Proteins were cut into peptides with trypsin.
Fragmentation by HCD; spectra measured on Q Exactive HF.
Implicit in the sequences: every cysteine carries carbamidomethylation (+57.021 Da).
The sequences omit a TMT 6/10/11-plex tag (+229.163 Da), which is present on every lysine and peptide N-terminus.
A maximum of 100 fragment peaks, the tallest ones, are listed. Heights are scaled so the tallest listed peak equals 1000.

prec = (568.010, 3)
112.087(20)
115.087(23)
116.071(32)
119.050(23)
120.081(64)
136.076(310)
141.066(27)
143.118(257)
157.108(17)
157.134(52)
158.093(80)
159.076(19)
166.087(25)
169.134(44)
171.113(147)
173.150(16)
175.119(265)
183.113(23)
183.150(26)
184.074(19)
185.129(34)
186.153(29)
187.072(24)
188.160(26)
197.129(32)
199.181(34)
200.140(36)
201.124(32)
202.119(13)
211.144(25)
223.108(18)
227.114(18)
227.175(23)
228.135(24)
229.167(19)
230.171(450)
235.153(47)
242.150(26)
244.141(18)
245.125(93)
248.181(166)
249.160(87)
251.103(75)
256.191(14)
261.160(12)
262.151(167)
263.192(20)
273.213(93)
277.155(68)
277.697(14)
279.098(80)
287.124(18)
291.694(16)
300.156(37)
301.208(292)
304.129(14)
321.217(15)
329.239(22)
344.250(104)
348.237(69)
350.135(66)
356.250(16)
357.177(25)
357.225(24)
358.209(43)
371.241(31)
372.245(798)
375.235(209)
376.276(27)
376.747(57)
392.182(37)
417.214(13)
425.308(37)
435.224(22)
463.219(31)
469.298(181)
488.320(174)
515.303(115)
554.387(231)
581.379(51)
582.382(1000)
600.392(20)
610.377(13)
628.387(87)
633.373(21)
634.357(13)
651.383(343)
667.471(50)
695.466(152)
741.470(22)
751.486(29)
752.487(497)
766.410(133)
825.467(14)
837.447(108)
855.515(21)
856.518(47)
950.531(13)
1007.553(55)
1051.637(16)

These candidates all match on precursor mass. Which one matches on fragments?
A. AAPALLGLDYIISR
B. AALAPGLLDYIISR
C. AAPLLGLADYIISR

Choice C, AAPLLGLADYIISR. Matched b and y ions stand at 10 for A, 9 for B and 16 for C.

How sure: high, 99%
Fragment matches:
112.087,R-NH3 immonium
136.076,Y immonium
143.118,internal LG-CO
157.108,y_1-H2O
157.134,internal LA-CO
158.093,y_1-NH3
159.076,internal AD-CO
171.113,internal LG
175.119,y_1
183.113,internal IS-H2O
183.150,internal PL-CO
185.129,internal LA
187.072,internal AD
199.181,internal LL-CO
201.124,internal IS
211.144,internal PL
227.175,internal LL
230.171,whole tag
242.150,internal GLA
244.141,y_2-H2O
245.125,y_2-NH3
249.160,internal YI-CO
251.103,internal DY-CO
262.151,y_2
273.213,a_1
277.155,internal YI
279.098,internal DY
300.156,internal LAD
301.208,b_1
344.250,a_2
350.135,internal ADY
357.177,internal GLAD
357.225,y_3-H2O
358.209,y_3-NH3
372.245,b_2
375.235,y_3
392.182,internal DYI
463.219,internal LADY
469.298,b_3
488.320,y_4
554.387,a_4
582.382,b_4
633.373,y_5-H2O
634.357,y_5-NH3
651.383,y_5
667.471,a_5
695.466,b_5
752.487,b_6
766.410,y_6
837.447,y_7
950.531,y_8
1007.553,y_9
1051.637,b_9